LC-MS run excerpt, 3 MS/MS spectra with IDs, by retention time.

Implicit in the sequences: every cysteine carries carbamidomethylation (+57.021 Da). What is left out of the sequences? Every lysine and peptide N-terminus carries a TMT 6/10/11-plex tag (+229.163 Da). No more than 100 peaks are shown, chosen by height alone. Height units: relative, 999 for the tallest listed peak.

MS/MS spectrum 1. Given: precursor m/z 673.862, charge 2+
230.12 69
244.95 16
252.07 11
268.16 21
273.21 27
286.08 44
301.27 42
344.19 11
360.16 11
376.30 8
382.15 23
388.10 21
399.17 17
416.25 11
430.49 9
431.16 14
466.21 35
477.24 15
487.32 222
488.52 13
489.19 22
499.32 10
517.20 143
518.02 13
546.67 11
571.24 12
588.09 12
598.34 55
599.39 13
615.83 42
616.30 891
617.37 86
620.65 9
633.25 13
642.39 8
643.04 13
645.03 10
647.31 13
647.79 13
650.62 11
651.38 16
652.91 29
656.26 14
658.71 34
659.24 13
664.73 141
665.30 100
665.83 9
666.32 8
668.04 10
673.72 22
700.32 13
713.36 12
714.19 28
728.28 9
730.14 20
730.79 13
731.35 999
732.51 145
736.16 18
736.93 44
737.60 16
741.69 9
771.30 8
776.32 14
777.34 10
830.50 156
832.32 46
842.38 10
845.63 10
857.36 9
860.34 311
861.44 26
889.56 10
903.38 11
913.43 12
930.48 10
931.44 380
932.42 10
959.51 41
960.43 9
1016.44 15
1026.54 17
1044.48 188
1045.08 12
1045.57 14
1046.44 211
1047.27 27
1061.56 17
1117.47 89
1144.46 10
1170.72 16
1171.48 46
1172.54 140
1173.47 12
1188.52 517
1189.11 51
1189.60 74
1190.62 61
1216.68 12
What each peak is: {"273.21": "a1", "286.08": "y2-NH3", "301.27": "b1", "388.10": "b2", "487.32": "y4", "488.52": "y4 iso1", "489.19": "a3", "517.20": "b3", "518.02": "b3 iso1", "616.30": "y5 or b4", "664.73": "p-H2O^2+", "731.35": "y6", "732.51": "y6 iso1", "830.50": "y7", "832.32": "a6", "860.34": "b6", "861.44": "b6 iso1", "931.44": "b7", "932.42": "b7 iso1", "959.51": "y8", "960.43": "y8 iso1", "1044.48": "b8", "1046.44": "y9", "1047.27": "y9 iso1", "1172.54": "b9", "1173.47": "b9 iso1"}
ID: ASEVDEALQR, probability 0.99

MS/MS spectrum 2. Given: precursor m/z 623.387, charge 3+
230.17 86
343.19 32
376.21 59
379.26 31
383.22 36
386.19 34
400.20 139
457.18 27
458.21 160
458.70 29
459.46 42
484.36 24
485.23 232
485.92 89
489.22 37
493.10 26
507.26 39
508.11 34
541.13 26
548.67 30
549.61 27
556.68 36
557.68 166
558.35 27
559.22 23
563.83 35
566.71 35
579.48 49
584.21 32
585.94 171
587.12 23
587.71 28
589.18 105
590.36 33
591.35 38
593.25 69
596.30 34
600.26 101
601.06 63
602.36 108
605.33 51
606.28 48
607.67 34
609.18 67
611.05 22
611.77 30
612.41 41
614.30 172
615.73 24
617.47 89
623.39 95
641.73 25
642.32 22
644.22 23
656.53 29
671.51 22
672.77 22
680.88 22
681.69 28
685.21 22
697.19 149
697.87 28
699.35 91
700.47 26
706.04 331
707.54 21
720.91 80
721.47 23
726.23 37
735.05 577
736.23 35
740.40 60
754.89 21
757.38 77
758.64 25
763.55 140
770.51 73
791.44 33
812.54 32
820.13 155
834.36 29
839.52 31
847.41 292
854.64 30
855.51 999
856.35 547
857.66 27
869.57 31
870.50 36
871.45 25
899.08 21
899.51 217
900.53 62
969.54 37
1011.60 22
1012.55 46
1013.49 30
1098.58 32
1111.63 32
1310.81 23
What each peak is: {"343.19": "b1", "400.20": "y3", "458.21": "b2", "485.23": "y6^2+", "558.35": "a3", "617.47": "p-H2O^3+", "699.35": "b4", "700.47": "b4 iso1", "706.04": "y10^2+", "735.05": "b9^2+", "740.40": "y4-NH3", "757.38": "y4", "763.55": "y11^2+", "770.51": "b5", "847.41": "b11^2+", "899.51": "b6", "900.53": "b6 iso1", "969.54": "y6", "1012.55": "b7", "1013.49": "b7 iso1", "1098.58": "y7", "1111.63": "b8"}
ID: LDQLAEIVKPQR, probability 0.99

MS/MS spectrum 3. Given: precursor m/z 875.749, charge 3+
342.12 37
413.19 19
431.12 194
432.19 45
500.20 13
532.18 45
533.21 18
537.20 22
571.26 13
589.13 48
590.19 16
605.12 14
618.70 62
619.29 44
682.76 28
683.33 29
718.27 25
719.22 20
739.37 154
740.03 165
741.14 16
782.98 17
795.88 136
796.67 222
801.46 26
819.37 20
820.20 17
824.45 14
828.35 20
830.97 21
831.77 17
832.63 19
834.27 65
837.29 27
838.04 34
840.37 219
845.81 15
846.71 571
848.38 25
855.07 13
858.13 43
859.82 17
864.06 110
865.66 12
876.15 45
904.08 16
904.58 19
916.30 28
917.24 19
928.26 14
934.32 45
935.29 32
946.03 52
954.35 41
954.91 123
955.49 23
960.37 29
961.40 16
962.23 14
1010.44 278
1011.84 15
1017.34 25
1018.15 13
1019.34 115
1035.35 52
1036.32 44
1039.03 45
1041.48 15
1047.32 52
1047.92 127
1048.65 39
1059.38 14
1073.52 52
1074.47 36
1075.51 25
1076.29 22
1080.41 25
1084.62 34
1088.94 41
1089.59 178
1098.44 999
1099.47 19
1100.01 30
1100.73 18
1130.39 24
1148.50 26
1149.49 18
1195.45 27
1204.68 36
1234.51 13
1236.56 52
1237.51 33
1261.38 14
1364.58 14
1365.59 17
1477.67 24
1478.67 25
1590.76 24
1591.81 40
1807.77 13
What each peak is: {"431.12": "y4", "432.19": "y4 iso1", "532.18": "y5", "533.21": "y5 iso1", "589.13": "y6", "590.19": "y6 iso1", "718.27": "y7", "739.37": "b11^2+", "795.88": "b12^2+", "819.37": "y8", "846.71": "b13^2+", "916.30": "y9-H2O", "917.24": "y9-H2O iso1", "934.32": "y9", "935.29": "y9 iso1", "954.91": "b15^2+", "960.37": "b7", "961.40": "b7 iso1", "1010.44": "b16-H2O^2+ or b16-NH3^2+", "1017.34": "y10-H2O", "1018.15": "y10-H2O iso1", "1019.34": "b16^2+", "1035.35": "y10", "1036.32": "y10 iso1", "1047.92": "b17^2+", "1073.52": "b8", "1074.47": "b8 iso1", "1088.94": "b18-H2O^2+", "1098.44": "b18^2+", "1148.50": "y11", "1149.49": "y11 iso1", "1236.56": "b9", "1237.51": "b9 iso1", "1477.67": "b11", "1478.67": "b11 iso1", "1590.76": "b12"}
ID: AAQSDEELYQIITDTEGTPDEA, probability 0.90

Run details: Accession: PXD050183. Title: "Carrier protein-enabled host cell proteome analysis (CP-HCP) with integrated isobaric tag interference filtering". Sample from Escherichia coli. Sample conditions: strain: DH5-alpha; material: cell lysate digest; medium: LB broth. Digestion enzyme: trypsin. Instrument used: Orbitrap Fusion. Fragmentation used: CID. Fragment tolerance: 0.5 m/z.